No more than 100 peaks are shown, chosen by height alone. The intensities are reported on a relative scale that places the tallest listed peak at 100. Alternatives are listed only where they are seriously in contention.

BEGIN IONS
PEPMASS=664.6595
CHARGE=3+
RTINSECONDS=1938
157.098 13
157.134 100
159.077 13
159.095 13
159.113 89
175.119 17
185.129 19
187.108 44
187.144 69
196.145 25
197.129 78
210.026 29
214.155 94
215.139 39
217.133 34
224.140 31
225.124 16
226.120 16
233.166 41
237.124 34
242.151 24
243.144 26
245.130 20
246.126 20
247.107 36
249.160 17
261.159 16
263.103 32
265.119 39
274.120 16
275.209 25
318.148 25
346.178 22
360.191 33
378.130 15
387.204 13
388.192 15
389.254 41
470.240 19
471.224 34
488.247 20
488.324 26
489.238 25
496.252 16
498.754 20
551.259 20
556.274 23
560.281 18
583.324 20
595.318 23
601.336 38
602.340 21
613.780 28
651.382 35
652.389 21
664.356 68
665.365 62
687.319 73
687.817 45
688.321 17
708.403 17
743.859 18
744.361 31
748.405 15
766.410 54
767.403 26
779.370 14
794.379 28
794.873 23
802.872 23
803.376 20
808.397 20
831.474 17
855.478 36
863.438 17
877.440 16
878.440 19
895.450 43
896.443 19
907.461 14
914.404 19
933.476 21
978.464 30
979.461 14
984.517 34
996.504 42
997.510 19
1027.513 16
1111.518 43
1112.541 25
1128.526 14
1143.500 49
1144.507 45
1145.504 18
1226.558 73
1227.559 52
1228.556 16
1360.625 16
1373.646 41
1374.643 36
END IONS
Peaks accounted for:
214.155	a2
224.140	b2-18
225.124	b2-17
242.151	b2
275.209	y2
378.130	internal FDD
387.204	b3-18
388.192	b3-17
389.254	y3
488.247	b4-18
488.324	y4
489.238	b4-17
498.754	y8^2+
556.274	y9^2+
601.336	b5-18
602.340	b5-18 isotope
613.780	y10^2+
651.382	y5
652.389	y5 isotope
687.319	y11^2+
687.817	y11^2+ isotope
688.321	y11^2+ 2nd isotope
743.859	y12^2+
744.361	y12^2+ isotope
748.405	b6-18
766.410	b6
794.379	y13^2+
863.438	b7-18
877.440	y7-18
878.440	y7-17
895.450	y7
978.464	b8-18
979.461	b8-18 isotope
996.504	y8
997.510	y8 isotope
1111.518	y9
1226.558	b10
1227.559	b10 isotope
1228.556	b10 2nd isotope
1373.646	y11
1374.643	y11 isotope
Sequences that fit:
#1 QLYTLFDDTEDYVNKK, 99%
Theoretical neutral mass: 1990.9524 Da | Bonds covered: 13 of 15 | Precursor neutral mass: 1990.957 Da | Order not shown by the fragments: Q1-L2

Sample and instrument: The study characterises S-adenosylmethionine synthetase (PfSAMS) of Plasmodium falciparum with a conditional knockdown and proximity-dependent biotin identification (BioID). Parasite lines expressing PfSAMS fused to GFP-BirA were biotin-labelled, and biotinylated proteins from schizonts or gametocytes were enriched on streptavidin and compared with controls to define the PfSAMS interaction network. Conditions of this sample: organism: Plasmodium falciparum; strain: NF54; extract: streptavidin pull-down of biotinylated proteins; method: nanoLC-MS/MS Orbitrap Exploris 480 DDA positive mode. The proteins had been digested by trypsin. The method of fragmentation was HCD.